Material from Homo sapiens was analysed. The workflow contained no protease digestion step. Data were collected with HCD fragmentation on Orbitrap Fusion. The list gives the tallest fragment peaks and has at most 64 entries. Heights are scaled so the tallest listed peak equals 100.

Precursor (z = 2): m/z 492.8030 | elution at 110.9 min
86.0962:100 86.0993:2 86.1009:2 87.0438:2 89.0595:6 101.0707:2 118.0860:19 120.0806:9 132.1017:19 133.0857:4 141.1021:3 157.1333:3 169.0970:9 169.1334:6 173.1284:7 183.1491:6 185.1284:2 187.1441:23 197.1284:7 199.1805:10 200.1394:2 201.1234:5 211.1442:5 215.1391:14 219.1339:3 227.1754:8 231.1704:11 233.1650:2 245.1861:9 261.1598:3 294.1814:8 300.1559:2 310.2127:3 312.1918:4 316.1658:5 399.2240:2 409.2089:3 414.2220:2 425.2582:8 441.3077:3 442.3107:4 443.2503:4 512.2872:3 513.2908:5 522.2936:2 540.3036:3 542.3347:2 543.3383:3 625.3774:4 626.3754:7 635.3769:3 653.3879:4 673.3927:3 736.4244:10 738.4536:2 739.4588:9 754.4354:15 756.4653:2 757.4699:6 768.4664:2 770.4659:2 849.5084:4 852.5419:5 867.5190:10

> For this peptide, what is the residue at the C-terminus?
That is valine (V).

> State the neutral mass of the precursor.
From (m/z − 1.00728) × 2 we get 983.591 Da.

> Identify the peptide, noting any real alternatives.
{"TILDPLTLV": "secure"}

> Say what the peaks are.
118.0860 -> y_1; 231.1704 -> y_2; 770.4659 -> y_7; 215.1391 -> b_2; 443.2503 -> b_4; 540.3036 -> b_5; 653.3879 -> b_6; 754.4354 -> b_7; 867.5190 -> b_8; 197.1284 -> b_2-H2O; 310.2127 -> b_3-H2O; 522.2936 -> b_5-H2O; 635.3769 -> b_6-H2O; 736.4244 -> b_7-H2O; 849.5084 -> b_8-H2O; 187.1441 -> a_2; 183.1491 -> internal-PL-CO; 199.1805 -> internal-IL-CO; 211.1442 -> internal-PL; 227.1754 -> internal-IL; 294.1814 -> internal-PLT-H2O; 312.1918 -> internal-PLT; 86.0962 -> imm(L/I)